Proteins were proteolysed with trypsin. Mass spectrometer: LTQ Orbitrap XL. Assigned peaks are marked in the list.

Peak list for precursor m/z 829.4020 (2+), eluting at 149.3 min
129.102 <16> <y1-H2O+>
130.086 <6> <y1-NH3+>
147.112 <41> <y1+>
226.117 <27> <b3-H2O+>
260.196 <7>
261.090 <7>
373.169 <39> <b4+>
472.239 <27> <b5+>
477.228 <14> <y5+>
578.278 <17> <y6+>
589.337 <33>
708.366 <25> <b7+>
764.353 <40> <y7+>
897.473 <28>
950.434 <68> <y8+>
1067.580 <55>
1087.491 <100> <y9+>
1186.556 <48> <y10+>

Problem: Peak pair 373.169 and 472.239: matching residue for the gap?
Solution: The residue mass of valine (V) is 99.068, which matches the gap of 99.070.

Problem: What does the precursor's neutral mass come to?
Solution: M = (m/z − 1.00728) × 2 = 1656.789 Da.

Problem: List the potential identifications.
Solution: GSVEVVHWWTSGGEK
Estimated probability: 99%
Other possibilities: none close